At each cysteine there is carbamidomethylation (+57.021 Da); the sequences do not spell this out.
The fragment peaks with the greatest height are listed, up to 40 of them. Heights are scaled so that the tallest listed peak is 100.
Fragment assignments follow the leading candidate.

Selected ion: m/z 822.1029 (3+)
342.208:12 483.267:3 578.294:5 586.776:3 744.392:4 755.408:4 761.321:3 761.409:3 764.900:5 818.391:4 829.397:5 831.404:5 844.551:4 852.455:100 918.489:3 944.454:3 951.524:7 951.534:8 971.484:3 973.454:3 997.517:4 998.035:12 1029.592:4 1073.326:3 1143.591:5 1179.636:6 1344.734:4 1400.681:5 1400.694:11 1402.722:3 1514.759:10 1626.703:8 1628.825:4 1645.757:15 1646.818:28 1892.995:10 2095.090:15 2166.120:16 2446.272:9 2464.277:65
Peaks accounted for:
578.294  PTEIH internal
755.408  y6
852.455  y7
918.489  y15++
951.524  y8
997.517  y17++
1179.636  y10
1400.694  b14
1892.995  y16
2095.090  y18
2166.120  y19
2464.277  p
Call: AGGLATTGDK(lac)DILDIVPTEIHQK, probability 85%
Mods: lactylation on K10; Molecular formula: C107H178N28O38; Error: +0.5 ppm; Intensity explained: 58%; Bonds covered: 10 of 22; Precursor neutral mass: 2463.287 Da; Residues the ladder does not order: A1-L4, D9-L13, T18-K23

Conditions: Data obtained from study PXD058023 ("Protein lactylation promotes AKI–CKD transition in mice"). This one is from Mus musculus. Conditions of this sample: material: kidney. Digestion of the proteins employed trypsin. Acquisition was done on timsTOF Pro. The peak lists were processed by MaxQuant, which moves fragments of known charge to their 1+ m/z.